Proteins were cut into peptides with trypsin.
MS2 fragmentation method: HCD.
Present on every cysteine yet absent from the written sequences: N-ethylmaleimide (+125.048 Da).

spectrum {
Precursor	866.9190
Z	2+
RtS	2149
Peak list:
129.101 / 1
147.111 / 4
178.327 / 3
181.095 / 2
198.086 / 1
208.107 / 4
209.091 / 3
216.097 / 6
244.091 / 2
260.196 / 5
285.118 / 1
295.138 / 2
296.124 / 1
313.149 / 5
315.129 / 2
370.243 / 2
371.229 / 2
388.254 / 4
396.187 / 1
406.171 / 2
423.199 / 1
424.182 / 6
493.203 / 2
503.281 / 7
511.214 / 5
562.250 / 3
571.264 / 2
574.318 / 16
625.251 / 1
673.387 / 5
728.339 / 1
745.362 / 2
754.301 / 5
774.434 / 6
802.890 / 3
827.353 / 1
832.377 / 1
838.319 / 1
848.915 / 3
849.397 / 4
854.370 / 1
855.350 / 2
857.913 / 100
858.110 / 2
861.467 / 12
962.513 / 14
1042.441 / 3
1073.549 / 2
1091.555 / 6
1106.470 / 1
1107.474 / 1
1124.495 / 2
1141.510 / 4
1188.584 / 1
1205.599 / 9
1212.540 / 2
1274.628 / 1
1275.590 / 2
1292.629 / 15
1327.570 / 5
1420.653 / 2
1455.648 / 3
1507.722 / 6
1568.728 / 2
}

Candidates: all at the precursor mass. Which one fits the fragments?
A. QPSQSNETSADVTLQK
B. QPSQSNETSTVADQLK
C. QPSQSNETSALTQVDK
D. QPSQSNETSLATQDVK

B
Matched b and y ions per candidate: 11 for A, 15 for B, 10 for C and 10 for D.

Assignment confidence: 99%
Identified fragments: y1 = 147.111 | y2 = 260.196 | y3 = 388.254 | y4 = 503.281 | y5 = 574.318 | y6 = 673.387 | y7 = 774.434 | y8 = 861.467 | y9 = 962.513 | y10 = 1091.555 | y11 = 1205.599 | y12 = 1292.629 | y14 = 1507.722 | y15²⁺ = 802.890 | b3 = 313.149 | y1-H2O = 129.101 | y3-H2O = 370.243 | y3-NH3 = 371.229 | y10-H2O = 1073.549 | y12-H2O = 1274.628 | y14-H2O²⁺ = 745.362 | b2-H2O = 208.107 | b2-NH3 = 209.091 | b3-H2O = 295.138 | b3-NH3 = 296.124 | b4-H2O = 423.199 | b4-NH3 = 424.182 | b5-NH3 = 511.214 | b6-NH3 = 625.251 | b7-NH3 = 754.301 | b8-NH3 = 855.350 | b10-H2O = 1042.441 | b11-H2O = 1141.510 | b12-H2O = 1212.540 | b13-H2O = 1327.570 | b15-H2O = 1568.728 | p-H2O²⁺ = 857.913 | internal SQ-H2O = 198.086 | internal SQ = 216.097 | internal NE = 244.091 | internal ADQ = 315.129